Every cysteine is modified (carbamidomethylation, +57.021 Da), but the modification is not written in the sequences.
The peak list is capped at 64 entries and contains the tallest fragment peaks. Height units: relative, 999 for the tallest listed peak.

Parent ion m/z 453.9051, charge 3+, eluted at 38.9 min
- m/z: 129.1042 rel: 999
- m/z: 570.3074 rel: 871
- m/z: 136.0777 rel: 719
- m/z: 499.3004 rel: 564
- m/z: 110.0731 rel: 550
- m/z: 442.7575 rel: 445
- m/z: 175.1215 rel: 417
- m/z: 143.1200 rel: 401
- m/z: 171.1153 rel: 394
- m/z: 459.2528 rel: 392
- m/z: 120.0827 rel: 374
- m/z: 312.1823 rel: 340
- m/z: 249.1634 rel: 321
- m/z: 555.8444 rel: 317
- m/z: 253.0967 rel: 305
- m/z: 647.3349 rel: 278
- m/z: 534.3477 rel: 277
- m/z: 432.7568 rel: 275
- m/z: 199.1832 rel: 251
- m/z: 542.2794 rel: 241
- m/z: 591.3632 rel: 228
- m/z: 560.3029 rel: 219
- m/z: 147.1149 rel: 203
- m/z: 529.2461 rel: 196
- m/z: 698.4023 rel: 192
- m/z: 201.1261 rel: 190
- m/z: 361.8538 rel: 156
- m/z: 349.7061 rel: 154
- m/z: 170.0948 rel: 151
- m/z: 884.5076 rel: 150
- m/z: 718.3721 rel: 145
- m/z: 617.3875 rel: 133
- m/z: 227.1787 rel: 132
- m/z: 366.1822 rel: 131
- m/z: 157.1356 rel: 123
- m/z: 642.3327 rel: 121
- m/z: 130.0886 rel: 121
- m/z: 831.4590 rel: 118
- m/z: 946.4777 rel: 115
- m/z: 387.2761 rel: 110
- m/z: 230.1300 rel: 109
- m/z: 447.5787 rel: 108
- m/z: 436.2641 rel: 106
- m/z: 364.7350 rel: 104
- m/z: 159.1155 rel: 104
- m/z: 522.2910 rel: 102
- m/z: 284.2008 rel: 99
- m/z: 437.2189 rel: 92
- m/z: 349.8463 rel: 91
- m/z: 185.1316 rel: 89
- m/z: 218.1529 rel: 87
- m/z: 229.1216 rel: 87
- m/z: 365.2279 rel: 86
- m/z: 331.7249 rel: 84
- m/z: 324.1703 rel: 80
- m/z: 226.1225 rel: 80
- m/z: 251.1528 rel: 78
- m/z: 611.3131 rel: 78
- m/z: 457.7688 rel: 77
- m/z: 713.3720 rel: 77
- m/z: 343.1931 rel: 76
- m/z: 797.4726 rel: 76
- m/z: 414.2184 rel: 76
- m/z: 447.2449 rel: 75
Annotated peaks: imm(H) (110.0731), imm(F) (120.0827), imm(Y) (136.0777), y1 (175.1215), y3^2 (230.1300), a2 (249.1634), y2 (312.1823), y5^2 (324.1703), y9^3 (361.8538), int. LHD (366.1822), b3 (414.2184), int. HDLA (437.2189), y3 (459.2528), b4 (529.2461), y9^2 (542.2794), y4 (560.3029), b5 (642.3327), y5 (647.3349), b6 (713.3720), y6 (718.3721), y7 (831.4590)
Sequence: YLHDLASTFHR
Confidence in the match: secure, 99%
Share of listed intensity explained: 37%; Bonds covered: 9 of 10; Protein: Arginine--tRNA ligase (argS, A0A2X0RJB0); Organism: Brochothrix thermosphacta; Precursor neutral mass: 1358.693 Da; Order not fixed by the main ion series: Y1-L2

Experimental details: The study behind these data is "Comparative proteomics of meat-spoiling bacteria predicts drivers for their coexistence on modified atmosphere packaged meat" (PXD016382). The sample: material: bacterial cells; medium: meat simulation medium; time: exponential growth phase. The protease here was trypsin. Instrument = Q Exactive HF-X; fragmentation = HCD.